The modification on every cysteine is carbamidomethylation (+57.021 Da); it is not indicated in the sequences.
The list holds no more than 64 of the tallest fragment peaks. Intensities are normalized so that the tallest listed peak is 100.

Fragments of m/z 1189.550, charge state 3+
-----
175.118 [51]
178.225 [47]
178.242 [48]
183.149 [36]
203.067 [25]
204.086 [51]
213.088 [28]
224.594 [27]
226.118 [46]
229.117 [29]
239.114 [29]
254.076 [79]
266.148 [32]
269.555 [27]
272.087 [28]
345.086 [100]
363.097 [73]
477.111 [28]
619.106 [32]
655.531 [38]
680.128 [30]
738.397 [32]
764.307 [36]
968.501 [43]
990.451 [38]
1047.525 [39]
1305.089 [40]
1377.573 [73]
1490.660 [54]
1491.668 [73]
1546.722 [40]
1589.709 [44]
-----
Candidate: DSCLPSQGLSFSYGDILHVINASDDEWWQAR 90%
Modifications: only the fixed ones | Intensity explained: 41% | Bonds covered: 8 of 30 | Organism: Mus musculus | Precursor neutral mass: 3565.628 Da
Fragment annotation: 175.118 y1, 990.451 y7, 1377.573 y11, 1490.660 y12, 1589.709 y13, 1305.089 y22++, 203.067 b2, 363.097 b3, 345.086 b3-H2O, 1491.668 y12 M+1

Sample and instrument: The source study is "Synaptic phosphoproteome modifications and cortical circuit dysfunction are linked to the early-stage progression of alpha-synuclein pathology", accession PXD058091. The specimen is from Mus musculus. Recorded for this sample: strain: C57; material: sensorimotor cortex homogenate; treatment: alpha-synuclein preformed fibrils; time: 3 months post-injection; extract: phosphopeptide enrichment (PolyMAC). The peptides come from proteins digested with trypsin. Measured on Orbitrap Fusion Lumos (HCD).